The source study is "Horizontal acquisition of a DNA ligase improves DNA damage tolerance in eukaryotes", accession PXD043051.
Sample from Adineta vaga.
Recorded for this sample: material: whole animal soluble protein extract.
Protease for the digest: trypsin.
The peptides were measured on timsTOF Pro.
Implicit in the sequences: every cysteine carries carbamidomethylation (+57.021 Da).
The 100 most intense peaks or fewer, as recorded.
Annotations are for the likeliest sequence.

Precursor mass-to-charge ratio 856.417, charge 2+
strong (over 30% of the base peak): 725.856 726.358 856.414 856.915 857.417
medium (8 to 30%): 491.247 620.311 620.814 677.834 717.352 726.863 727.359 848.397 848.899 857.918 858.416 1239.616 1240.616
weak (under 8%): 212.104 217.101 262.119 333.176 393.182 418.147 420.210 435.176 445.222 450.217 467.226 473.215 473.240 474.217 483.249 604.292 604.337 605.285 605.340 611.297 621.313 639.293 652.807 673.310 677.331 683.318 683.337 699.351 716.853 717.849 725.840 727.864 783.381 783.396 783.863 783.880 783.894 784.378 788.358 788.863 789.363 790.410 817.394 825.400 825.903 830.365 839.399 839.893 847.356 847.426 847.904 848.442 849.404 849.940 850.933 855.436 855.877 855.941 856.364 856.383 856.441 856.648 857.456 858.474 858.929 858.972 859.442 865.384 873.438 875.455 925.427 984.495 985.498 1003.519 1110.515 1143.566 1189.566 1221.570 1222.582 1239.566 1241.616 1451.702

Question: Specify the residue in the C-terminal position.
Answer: Lysine (K).

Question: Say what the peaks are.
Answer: 333.176 [y3 +ADK], 420.210 [y4 +S], 491.247 [y5 +A], 604.337 [y6 +I], 790.410 [y7 +W], 847.426 [y8 +G], 984.495 [y9 +H], 1239.616 [y12 +PGT], 620.311 [y12(2+)], 677.331 [y13(2+) +N], 725.856 [y14(2+) +P], 262.119 [b2 +FN], 473.215 [b4 +PN], 865.384 [b8], 1221.570 [b11 +GWI], 611.297 [b11(2+)], 725.840 [b14(2+) +ASA], 473.240 [y5-H2O], 717.352 [y14-NH3(2+)], 716.853 [b14-H2O(2+)], 445.222 [a4], 847.904 [precursor-NH3(2+)], 856.414 [precursor(2+)], 212.104 [int NP], 467.226 [int PNPGT], 474.217 [b4 isotope], 620.814 [y12(2+) isotope], 621.313 [y12(2+) 2nd isotope], 717.849 [y14-NH3(2+) isotope], 726.358 [y14(2+) isotope], 726.863 [y14(2+) 2nd isotope], 727.359 [y14(2+) 3rd isotope], 856.915 [precursor(2+) isotope], 857.417 [precursor(2+) 2nd isotope], 857.918 [precursor(2+) 3rd isotope], 1222.582 [b11 isotope], 1240.616 [y12 isotope], 1241.616 [y12 2nd isotope]

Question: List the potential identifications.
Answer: FNPNPGTHGWIASADK (high)

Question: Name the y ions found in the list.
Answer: y3, y4, y5, y6, y7, y8, y9, y12, y13 and y14.

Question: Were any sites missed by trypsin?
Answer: Missed cleavages: none.